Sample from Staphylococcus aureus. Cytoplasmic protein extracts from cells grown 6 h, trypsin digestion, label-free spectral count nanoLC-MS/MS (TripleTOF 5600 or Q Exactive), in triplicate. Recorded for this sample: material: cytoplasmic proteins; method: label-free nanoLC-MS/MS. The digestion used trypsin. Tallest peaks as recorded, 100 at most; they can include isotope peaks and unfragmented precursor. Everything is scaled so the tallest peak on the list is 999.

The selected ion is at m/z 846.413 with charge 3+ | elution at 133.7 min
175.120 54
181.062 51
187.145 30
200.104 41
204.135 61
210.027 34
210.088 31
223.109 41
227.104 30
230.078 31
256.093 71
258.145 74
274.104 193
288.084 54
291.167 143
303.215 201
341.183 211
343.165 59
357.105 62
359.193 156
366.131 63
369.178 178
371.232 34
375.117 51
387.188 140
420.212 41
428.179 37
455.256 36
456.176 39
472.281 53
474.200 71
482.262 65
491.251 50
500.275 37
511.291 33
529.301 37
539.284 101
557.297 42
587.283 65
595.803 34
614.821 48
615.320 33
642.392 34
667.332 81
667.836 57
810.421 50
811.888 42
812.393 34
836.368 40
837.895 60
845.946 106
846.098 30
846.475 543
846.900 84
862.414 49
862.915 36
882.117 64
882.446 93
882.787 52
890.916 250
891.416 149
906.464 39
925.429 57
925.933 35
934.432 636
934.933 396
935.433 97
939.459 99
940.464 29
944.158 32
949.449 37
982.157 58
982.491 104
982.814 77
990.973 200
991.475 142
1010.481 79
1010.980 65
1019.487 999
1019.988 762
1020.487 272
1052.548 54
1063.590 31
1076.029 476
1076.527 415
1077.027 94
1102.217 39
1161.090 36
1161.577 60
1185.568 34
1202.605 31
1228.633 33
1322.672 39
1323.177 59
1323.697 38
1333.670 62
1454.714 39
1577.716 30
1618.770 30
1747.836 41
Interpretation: ESGLLGLSGTSSDLRDLSEEAESGK (99%)
PTMs: none
Explained intensity: 67%
Bonds covered: 16 of 24
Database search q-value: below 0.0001
Protein match: Acetate kinase (ackA, Q931P6)
Protein's organism: Staphylococcus aureus
Order not fixed by the main ion series: E1-S2, S11-D13, L14-D16, S18-E20, G24-K25
Interpreted peaks:
  204.135 y2
  256.093 b3-H2O
  258.145 internal SGL
  274.104 b3
  291.167 y3
  359.193 a4
  369.178 b4-H2O
  371.232 internal SGLL
  387.188 b4
  420.212 y4
  472.281 a5
  482.262 b5-H2O
  491.251 y5
  500.275 b5
  529.301 a6
  539.284 b6-H2O
  557.297 b6
  667.332 y12++
  667.836 y12++ 13C
  811.888 y15++
  812.393 y15++ 13C
  836.368 y8
  862.414 y16++
  862.915 y16++ 13C
  890.916 y17++
  891.416 y17++ 13C
  925.429 y18-H2O++
  925.933 y18-H2O++ 13C
  934.432 y18++
  934.933 y18++ 13C
  935.433 y18++ 13C2
  949.449 y9
  990.973 y19++
  991.475 y19++ 13C
  1010.481 y20-H2O++
  1010.980 y20-H2O++ 13C
  1019.487 y20++
  1019.988 y20++ 13C
  1020.487 y20++ 13C2
  1076.029 y21++
  1076.527 y21++ 13C
  1077.027 y21++ 13C2
  1161.090 y23++
  1333.670 y12